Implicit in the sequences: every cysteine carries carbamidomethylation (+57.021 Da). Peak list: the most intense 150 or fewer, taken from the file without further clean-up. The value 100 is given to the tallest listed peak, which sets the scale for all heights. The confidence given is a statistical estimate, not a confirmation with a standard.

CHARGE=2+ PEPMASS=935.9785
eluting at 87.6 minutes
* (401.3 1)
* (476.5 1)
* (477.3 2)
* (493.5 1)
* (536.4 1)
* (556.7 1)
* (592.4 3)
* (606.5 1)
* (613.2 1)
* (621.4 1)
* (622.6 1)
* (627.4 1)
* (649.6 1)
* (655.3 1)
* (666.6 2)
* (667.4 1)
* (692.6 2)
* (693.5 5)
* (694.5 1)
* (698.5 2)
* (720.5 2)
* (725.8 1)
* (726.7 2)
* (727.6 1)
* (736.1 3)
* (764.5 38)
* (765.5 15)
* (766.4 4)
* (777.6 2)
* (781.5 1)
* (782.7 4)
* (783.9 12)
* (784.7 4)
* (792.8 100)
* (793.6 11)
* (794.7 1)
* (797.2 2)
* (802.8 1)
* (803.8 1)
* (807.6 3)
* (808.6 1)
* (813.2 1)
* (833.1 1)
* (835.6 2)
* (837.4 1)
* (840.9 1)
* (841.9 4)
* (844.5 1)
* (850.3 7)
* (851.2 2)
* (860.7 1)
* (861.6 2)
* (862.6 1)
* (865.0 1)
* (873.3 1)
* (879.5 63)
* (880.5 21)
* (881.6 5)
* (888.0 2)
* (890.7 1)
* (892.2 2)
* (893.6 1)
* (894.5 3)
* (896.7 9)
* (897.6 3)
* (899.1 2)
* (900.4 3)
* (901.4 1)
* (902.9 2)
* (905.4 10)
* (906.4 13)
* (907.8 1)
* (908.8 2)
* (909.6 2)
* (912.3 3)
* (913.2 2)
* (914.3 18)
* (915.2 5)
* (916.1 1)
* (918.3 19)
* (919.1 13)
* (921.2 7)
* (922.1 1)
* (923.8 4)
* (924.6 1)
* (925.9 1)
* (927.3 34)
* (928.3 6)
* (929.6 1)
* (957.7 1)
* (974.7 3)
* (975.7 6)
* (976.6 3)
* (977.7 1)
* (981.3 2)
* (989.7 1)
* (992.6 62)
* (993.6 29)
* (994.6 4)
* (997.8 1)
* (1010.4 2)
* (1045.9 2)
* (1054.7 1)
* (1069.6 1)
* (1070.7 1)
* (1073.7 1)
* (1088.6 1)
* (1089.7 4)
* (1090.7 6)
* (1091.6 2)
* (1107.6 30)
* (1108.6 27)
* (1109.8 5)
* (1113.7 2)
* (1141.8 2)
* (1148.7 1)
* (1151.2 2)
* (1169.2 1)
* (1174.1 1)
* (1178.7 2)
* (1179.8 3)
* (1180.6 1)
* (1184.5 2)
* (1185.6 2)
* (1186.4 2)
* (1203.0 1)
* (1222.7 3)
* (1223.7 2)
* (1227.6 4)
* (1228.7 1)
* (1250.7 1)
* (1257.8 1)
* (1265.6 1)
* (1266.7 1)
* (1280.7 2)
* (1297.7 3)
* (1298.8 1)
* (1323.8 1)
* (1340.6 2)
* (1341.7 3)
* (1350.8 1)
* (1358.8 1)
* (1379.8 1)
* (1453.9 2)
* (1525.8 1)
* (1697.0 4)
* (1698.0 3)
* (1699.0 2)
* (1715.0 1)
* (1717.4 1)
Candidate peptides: {"ATDLLLDDSLVSLFGNR plus a sodium ion in place of a proton (+21.982 Da), site not determined": 0.90}
Protein match: Peroxiredoxin-5, mitochondrial (Prdx5, P99029)
Position in protein: 156-172
Organism: Mus musculus
Measured neutral mass: 1869.942 Da
Explained peaks: y7 = 792.8, b8 = 879.5, y9 = 992.6, b7 = 764.5, p-H2O++ = 927.3, y10 = 1107.6, y9 isotope = 993.6, y10 isotope = 1108.6, b8 isotope = 880.5, b7 isotope = 765.5, y7 isotope = 793.6, y8 = 905.4, y9-NH3 = 975.7, y10-NH3 = 1090.7, y6 = 693.5, y10-H2O = 1089.7, b16 = 1697.0, y9-NH3 isotope = 976.6, b16 isotope = 1698.0, y11 = 1222.7, y9-H2O = 974.7, b8-H2O = 861.6, y11 isotope = 1223.7, y10-NH3 isotope = 1091.6, b11 = 1178.7, y6 isotope = 694.5, b8-H2O isotope = 862.6

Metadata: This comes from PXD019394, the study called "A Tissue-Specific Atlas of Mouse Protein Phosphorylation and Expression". Sample organism: Mus musculus. The sample: run type: fraction series; material: brain; extract: whole proteome, in-gel tryptic digest; fraction: 11. The enzyme used for digestion was trypsin. MS/MS on LTQ Orbitrap, fragmentation by CID. Fragments were measured at unit resolution, so match them within 0.5 m/z.